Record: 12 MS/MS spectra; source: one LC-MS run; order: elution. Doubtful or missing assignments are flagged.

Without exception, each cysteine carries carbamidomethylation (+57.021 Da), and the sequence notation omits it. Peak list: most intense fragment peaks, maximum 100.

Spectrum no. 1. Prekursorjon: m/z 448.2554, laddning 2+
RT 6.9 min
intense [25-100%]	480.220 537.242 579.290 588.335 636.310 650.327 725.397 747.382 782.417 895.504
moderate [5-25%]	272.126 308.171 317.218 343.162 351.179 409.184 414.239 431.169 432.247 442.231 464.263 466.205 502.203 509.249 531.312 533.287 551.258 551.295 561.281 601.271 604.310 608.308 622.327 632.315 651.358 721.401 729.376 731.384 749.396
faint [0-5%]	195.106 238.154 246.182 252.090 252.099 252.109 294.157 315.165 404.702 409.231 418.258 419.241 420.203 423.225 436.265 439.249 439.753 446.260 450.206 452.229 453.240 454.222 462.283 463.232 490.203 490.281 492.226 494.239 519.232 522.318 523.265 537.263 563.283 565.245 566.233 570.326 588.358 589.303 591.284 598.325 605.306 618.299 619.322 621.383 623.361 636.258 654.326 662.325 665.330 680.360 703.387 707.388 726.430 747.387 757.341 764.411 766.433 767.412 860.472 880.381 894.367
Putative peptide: IGHGVDAVK, probability 99%
Explained intensity: 65%; Backbone bonds with an ion: 8 of 8; Source protein: Uncharacterized protein (BJG266_LOCUS2850, A0A813PZA9); Observed mass: 894.496 Da; Residues the ladder does not order: none
Fragment annotation: y2+ 246.182, internal GHG 252.109, internal GVD 272.126, internal HGV 294.157, b3+ 308.171, y3+ 317.218, internal GVDA 343.162, internal GHGV 351.179, internal HGVD 409.184, y4-H2O+ 414.239, y4+ 432.247, a5+ 436.265, prec-H2O++ 439.249, b5+ 464.263, y5+ 531.312, a6+ 551.295, b6-H2O+ 561.281, y6-H2O+ 570.326, b6+ 579.290, y6+ 588.335, a7+ 622.327, b7-H2O+ 632.315, b7+ 650.327, y7-H2O+ 707.388, a8+ 721.401, y7+ 725.397, b8-H2O+ 731.384, b8+ 749.396, y8-H2O+ 764.411, y8+ 782.417, prec+ 895.504

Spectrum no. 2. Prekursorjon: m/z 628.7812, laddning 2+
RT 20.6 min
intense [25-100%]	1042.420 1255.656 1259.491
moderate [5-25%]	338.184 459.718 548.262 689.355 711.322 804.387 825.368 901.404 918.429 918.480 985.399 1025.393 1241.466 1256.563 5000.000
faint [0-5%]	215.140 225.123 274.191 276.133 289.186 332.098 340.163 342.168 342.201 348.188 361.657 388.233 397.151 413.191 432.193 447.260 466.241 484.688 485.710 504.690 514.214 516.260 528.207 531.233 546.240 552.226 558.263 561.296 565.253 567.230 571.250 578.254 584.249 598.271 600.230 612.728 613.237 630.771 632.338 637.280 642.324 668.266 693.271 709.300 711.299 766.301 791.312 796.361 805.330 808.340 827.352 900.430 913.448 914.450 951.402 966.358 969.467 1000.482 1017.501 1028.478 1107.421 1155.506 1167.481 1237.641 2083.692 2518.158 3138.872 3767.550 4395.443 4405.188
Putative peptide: TIGCNYCNVR, probability 99%
Explained intensity: 41%; Backbone bonds with an ion: 8 of 9; Observed mass: 1255.548 Da; Residues the ladder does not order: V9-R10
Fragment annotation: b2+ 215.140, y2+ 274.191, y3+ 388.233, y6++ 413.191, b4+ 432.193, y7-NH3++ 484.688, y4-NH3+ 531.233, b5+ 546.240, y4+ 548.262, y9++ 578.254, b6+ 709.300, y5+ 711.322, y6-NH3+ 808.340, y6+ 825.368, b8-NH3+ 966.358, y7+ 985.399, y8-NH3+ 1025.393, y8+ 1042.420, y9+ 1155.506, prec+ 1256.563

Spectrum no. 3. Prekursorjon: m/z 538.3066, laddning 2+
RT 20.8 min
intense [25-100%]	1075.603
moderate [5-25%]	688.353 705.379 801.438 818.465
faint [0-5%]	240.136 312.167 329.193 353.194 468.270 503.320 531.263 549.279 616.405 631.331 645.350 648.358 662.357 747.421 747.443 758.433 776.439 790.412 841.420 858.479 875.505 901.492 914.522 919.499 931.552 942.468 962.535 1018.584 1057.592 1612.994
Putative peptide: GSIIGYRPGR, probability 99%
Explained intensity: 80%; Backbone bonds with an ion: 7 of 9; Observed mass: 1074.599 Da; Residues the ladder does not order: Y6-R7, P8-G9
Fragment annotation: b3-H2O+ 240.136, y3-NH3+ 312.167, y3+ 329.193, y6++ 353.194, y4-NH3+ 468.270, y5-NH3+ 631.331, y5+ 648.358, y6-NH3+ 688.353, y6+ 705.379, b7+ 747.421, y7-NH3+ 801.438, y7+ 818.465, b9+ 901.492, y8-NH3+ 914.522, y8+ 931.552, y9+ 1018.584, prec+ 1075.603

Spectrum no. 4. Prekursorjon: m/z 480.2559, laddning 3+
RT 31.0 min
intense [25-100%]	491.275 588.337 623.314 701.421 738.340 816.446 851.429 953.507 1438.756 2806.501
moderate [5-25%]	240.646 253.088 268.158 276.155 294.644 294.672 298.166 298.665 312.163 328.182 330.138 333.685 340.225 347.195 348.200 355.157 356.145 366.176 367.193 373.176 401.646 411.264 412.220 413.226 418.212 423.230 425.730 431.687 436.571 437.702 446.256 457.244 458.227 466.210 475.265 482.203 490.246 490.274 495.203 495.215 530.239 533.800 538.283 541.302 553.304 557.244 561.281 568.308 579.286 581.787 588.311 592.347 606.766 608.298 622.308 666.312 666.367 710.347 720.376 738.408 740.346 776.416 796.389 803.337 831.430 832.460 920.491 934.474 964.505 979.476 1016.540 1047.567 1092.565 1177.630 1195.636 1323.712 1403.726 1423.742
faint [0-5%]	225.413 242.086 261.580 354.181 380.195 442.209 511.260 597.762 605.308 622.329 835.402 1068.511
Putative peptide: DKELHDILQAEK, probability 50%; alternatively DKELHDIIQAEK, probability 50%
Observed mass: 1437.746 Da
Fragment annotation (first sequence): y2+ 276.155, y5++ 294.672, b5++ 312.163, y3+ 347.195, b3-H2O+ 355.157, b3-NH3+ 356.145, internal LHD 366.176, b3+ 373.176, internal ELH 380.195, y4-H2O+ 457.244, y4-NH3+ 458.227, y9++ 533.800, b9-NH3++ 538.283, y5+ 588.337, b5-H2O+ 605.308, b5+ 623.314, y6+ 701.421, a6+ 710.347, b6+ 738.340, y7+ 816.446, b7+ 851.429, y8+ 953.507, b8+ 964.505, b9+ 1092.565, y10-H2O+ 1177.630, y10+ 1195.636, y11+ 1323.712, prec+ 1438.756

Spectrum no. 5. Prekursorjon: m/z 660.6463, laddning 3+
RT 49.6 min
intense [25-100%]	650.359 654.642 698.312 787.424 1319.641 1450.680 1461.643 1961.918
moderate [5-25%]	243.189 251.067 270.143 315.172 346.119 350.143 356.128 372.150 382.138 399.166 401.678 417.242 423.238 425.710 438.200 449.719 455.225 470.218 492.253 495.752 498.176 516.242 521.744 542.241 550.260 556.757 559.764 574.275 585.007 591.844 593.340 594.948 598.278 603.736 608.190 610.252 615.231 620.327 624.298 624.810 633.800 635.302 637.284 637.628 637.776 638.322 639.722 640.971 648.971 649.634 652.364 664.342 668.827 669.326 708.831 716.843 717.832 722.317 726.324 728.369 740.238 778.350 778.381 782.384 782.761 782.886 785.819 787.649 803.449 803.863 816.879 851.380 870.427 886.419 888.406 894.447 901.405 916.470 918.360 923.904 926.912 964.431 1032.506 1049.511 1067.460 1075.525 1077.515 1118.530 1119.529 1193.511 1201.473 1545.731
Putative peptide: QNSSLNAFSDEHGGLTFR, probability 99%
Explained intensity: 33%; Backbone bonds with an ion: 10 of 17; Observed mass: 1978.917 Da; Residues the ladder does not order: Q1-S4, A7-F8, G14-L15, T16-R18
Fragment annotation: internal DEH 382.138, b4-H2O+ 399.166, y3+ 423.238, y9++ 516.242, y10++ 559.764, y5+ 593.340, y11-H2O++ 624.298, y6+ 650.359, prec-H2O+++ 654.642, y12++ 668.827, y12++ 13C 669.326, b7-NH3+ 698.312, y13-H2O++ 716.843, y14++ 782.384, y14++ 13C 782.886, y7+ 787.424, y15-H2O++ 816.879, y8+ 916.470, y10+ 1118.530, b11+ 1193.511, y13+ 1450.680, y14-H2O+ 1545.731

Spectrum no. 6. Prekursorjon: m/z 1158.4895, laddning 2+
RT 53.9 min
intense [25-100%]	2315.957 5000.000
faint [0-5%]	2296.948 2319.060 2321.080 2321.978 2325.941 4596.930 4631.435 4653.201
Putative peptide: DNLQCAICMDDFKENDEAK, probability 60%
Observed mass: 2314.964 Da
Fragment annotation: prec+ 2315.957

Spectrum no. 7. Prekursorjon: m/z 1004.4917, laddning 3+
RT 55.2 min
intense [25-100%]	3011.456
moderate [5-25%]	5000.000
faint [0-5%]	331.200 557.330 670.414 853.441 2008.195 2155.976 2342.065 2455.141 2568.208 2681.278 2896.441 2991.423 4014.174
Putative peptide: DKSIIIWQLNNQHDPTGESTSCGVPSK, probability 90%
Explained intensity: 84%; Backbone bonds with an ion: 7 of 26; Observed mass: 3010.453 Da; Residues the ladder does not order: K2-I4, Q8-D14, P15-V24, P25-K27
Fragment annotation: y3+ 331.200, b5+ 557.330, b6+ 670.414, b14++ 853.441, y20+ 2155.976, y21+ 2342.065, y22+ 2455.141, y23+ 2568.208, b24+ 2681.278, y26+ 2896.441, prec+ 3011.456

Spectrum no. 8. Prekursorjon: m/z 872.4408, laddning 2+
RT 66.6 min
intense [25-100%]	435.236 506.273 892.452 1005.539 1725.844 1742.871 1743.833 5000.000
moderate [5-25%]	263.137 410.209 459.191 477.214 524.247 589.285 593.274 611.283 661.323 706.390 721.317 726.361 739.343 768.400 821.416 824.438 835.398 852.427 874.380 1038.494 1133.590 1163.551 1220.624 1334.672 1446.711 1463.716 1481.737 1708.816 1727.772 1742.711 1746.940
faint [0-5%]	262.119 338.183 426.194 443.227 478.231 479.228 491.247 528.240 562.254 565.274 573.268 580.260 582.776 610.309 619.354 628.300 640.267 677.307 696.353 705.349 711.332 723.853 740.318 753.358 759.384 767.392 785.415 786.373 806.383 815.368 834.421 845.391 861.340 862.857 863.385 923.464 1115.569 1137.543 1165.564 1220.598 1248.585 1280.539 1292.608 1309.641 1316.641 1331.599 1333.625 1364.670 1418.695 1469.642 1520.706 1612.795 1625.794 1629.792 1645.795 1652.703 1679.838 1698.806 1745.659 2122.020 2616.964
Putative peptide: VYFNSQIADSIAPYR, probability 99%
Explained intensity: 43%; Backbone bonds with an ion: 12 of 14; Observed mass: 1742.867 Da; Residues the ladder does not order: V1-Y2, Y14-R15
Fragment annotation: internal FN 262.119, b2+ 263.137, y2+ 338.183, b3+ 410.209, y3+ 435.236, internal NSQI 443.227, y4+ 506.273, b4+ 524.247, b5-H2O+ 593.274, b5+ 611.283, y5+ 619.354, y6+ 706.390, b6+ 739.343, y7+ 821.416, b7-H2O+ 834.421, b7-NH3+ 835.398, b7+ 852.427, y8+ 892.452, b8+ 923.464, y9+ 1005.539, b9+ 1038.494, y10+ 1133.590, b11-H2O+ 1220.598, y11+ 1220.624, b12-NH3+ 1292.608, b12+ 1309.641, y12+ 1334.672, y13-H2O+ 1463.716, y13+ 1481.737

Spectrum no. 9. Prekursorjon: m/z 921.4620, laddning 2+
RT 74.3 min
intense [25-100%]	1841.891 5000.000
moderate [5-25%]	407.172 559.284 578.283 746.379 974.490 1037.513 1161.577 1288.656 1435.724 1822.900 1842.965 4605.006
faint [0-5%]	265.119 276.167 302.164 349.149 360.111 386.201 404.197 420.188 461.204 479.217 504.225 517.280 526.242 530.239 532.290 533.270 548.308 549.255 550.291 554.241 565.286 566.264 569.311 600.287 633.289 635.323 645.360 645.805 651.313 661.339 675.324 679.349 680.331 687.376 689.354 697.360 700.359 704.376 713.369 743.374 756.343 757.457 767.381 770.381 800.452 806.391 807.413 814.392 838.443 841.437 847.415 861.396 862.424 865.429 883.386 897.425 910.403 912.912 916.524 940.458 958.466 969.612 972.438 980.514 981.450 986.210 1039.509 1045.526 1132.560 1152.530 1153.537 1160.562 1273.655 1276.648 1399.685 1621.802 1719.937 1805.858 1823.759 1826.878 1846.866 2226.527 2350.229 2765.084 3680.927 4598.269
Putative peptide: GYWFPFDEIKPGETR, probability 90%
Explained intensity: 38%; Backbone bonds with an ion: 6 of 14; Observed mass: 1840.909 Da; Residues the ladder does not order: G1-Y2, P5-I9, P11-E13, T14-R15
Fragment annotation: y2+ 276.167, b3+ 407.172, a4+ 526.242, b4+ 554.241, y5+ 559.284, y6+ 687.376, y11+ 1288.656, y12+ 1435.724, y13+ 1621.802, prec+ 1841.891
Likely co-fragmented peptide: VMATYIWIDGTGENLR, charge 2, m/z 919.96; its peaks: b5+ 566.264, b6+ 679.349, y6+ 689.354, y7+ 746.379, b7+ 865.429, y9+ 974.490, y11+ 1273.655

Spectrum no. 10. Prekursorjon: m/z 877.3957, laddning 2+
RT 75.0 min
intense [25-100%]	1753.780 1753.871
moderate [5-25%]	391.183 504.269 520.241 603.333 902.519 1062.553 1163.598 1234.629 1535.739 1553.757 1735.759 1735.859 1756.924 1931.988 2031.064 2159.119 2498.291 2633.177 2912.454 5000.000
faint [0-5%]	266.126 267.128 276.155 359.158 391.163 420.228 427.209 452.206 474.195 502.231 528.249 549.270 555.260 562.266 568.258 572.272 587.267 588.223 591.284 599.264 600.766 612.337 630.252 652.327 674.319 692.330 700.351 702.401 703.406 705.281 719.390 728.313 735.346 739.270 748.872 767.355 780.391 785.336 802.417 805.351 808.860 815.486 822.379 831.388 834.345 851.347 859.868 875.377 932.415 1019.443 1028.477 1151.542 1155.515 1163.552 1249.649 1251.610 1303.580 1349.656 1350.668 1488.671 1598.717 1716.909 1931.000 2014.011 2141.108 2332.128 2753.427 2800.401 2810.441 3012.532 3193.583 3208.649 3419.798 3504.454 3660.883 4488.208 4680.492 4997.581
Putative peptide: HQWFEGFSWECLK, probability 90%
Explained intensity: 29%; Backbone bonds with an ion: 10 of 12; Observed mass: 1752.777 Da; Residues the ladder does not order: C11-K13
Fragment annotation: b2+ 266.126, y3+ 420.228, b3+ 452.206, y4+ 549.270, b4+ 599.264, b5+ 728.313, y5+ 735.346, b11-NH3++ 739.270, b6+ 785.336, y6-NH3+ 805.351, y12++ 808.860, y6+ 822.379, b7+ 932.415, b8+ 1019.443, y9+ 1155.515, y11+ 1488.671, y12-H2O+ 1598.717, prec+ 1753.780

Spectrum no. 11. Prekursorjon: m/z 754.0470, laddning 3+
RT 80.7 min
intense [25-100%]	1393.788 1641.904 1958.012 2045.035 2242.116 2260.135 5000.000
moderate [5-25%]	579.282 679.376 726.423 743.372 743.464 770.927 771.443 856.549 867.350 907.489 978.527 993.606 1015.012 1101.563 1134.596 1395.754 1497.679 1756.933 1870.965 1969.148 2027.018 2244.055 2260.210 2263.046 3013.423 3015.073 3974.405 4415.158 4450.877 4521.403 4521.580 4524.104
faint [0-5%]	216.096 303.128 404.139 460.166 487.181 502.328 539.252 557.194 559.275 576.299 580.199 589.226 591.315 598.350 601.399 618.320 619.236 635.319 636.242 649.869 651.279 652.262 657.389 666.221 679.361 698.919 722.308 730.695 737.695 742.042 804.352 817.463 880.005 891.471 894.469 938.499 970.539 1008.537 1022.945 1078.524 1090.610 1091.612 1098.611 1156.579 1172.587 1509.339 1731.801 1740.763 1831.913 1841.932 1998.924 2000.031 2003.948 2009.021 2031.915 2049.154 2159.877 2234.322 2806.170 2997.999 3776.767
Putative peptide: SQSSNDTFPTAMHIAAVLELK, probability 99%
Explained intensity: 40%; Backbone bonds with an ion: 13 of 20; Observed mass: 2259.119 Da; Residues the ladder does not order: S1-Q2, P9-T10, A11-M12, L18-K21
Fragment annotation: b2+ 216.096, b3+ 303.128, internal SSND 404.139, b5-NH3+ 487.181, y4+ 502.328, y11++ 598.350, y5+ 601.399, b6+ 619.236, y7+ 743.464, y14++ 770.927, y8+ 856.549, b8+ 867.350, y9+ 993.606, y20-NH3++ 1078.524, y13+ 1393.788, y15+ 1641.904, y16+ 1756.933, y17+ 1870.965, y18+ 1958.012, y19-H2O+ 2027.018, y19+ 2045.035, prec+ 2260.135

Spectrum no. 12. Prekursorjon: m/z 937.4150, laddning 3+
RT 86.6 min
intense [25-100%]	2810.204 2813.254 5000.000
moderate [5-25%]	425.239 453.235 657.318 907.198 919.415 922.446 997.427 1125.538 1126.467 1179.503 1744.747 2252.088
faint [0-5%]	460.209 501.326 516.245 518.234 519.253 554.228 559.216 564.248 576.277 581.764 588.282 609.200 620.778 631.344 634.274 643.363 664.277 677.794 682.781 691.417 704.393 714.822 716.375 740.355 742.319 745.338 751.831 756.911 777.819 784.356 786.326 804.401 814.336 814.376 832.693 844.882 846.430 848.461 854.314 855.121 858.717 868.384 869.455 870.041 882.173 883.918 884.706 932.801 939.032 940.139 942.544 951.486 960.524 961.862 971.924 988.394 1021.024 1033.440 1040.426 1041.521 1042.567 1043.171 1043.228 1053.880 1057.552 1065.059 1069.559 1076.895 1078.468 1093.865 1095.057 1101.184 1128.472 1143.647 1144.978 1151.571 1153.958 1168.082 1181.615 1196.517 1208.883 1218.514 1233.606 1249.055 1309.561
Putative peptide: AMLHGFFDFENFDLEEYEHYEK, probability 99%
Explained intensity: 33%; Backbone bonds with an ion: 11 of 21; Observed mass: 2809.223 Da; Residues the ladder does not order: A1-H4, G5-F6, F7-D8, E10-N11, Y17-E18, H19-K22
Fragment annotation: b4+ 453.235, b8++ 460.209, y4+ 576.277, b6+ 657.318, y10++ 677.794, y11-H2O++ 742.319, b13-NH3++ 777.819, b13++ 786.326, y6+ 868.384, b8+ 919.415, b16++ 971.924, y7+ 997.427, y8+ 1126.467, y18++ 1179.503, b11+ 1309.561, y13+ 1744.747, prec+ 2810.204

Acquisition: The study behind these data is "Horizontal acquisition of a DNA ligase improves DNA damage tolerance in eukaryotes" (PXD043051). The sample was obtained from Adineta vaga. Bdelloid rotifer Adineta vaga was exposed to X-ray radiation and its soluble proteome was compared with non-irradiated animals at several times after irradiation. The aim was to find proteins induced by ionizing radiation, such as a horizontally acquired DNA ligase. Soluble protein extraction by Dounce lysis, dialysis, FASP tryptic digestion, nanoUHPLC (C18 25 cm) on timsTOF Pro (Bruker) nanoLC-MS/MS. Recorded for this sample: material: whole animal soluble protein extract. Proteolysis was carried out with trypsin. Acquisition instrument: timsTOF Pro.